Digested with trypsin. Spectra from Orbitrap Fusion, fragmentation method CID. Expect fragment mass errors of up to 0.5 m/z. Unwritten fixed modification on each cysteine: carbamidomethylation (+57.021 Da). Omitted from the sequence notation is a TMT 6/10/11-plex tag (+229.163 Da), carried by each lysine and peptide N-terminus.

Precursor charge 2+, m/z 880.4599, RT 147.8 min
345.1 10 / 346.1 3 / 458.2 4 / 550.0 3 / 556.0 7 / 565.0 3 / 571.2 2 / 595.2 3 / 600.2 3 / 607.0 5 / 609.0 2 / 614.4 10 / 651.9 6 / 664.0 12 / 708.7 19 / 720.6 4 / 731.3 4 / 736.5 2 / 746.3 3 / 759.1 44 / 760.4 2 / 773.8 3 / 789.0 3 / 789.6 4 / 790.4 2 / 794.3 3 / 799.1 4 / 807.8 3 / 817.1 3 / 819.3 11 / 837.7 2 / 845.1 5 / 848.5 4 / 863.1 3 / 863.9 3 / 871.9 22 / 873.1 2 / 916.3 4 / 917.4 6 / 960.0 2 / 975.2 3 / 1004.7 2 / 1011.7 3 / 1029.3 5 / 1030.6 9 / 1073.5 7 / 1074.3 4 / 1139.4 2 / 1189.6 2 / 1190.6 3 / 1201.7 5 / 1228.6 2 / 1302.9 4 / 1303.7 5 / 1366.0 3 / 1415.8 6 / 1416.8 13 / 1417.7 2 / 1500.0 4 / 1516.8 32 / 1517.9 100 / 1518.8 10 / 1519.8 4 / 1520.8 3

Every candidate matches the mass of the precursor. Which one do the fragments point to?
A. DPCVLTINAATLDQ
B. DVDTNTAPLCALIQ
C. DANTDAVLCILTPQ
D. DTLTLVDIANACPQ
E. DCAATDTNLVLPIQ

Option C: DANTDAVLCILTPQ. Matched b and y ion counts: 3 for A, 3 for B, 12 for C, 5 for D and 3 for E.

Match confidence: secure, 98%
Ion assignments: 458.2 -> y4; 571.2 -> y5; 731.3 -> y6; 746.3 -> b5; 916.3 -> b7; 1189.6 -> b9; 1516.8 -> b12; 614.4 -> b4-17; 1011.7 -> b8-18; 345.1 -> y3 or b1